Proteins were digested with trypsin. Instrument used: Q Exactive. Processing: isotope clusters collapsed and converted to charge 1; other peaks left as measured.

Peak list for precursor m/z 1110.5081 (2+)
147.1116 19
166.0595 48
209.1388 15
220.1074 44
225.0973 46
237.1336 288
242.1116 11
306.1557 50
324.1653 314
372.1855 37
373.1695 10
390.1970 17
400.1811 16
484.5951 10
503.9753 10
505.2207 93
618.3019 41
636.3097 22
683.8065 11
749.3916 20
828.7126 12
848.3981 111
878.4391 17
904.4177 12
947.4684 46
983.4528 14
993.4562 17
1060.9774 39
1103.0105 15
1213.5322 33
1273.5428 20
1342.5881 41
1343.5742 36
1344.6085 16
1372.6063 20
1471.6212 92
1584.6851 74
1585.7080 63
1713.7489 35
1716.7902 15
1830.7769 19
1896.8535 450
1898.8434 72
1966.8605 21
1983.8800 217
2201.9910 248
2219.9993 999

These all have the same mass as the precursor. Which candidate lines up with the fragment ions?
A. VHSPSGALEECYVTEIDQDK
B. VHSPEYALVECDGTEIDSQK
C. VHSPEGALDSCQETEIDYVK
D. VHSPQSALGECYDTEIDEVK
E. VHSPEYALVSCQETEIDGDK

A

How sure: 0.99
Fragment ions: y(1) = 147.1116, a(2) = 209.1388, int. HS = 225.0973, b(2) = 237.1336, int. PSG = 242.1116, b(3)-18 = 306.1557, b(3) = 324.1653, y(3)-18 = 372.1855, y(3)-17 = 373.1695, y(3) = 390.1970, y(4) = 505.2207, y(5) = 618.3019, b(7) = 636.3097, b(8) = 749.3916, y(7) = 848.3981, b(9) = 878.4391, y(8) = 947.4684, y(18)-18^2 = 983.4528, y(19)^2 = 1060.9774, y(10) = 1213.5322, b(12) = 1273.5428, y(11) = 1342.5881, b(13) = 1372.6063, y(12) = 1471.6212, y(13) = 1584.6851, y(17) = 1896.8535, y(18)-17 = 1966.8605, y(18) = 1983.8800, parent = 2219.9993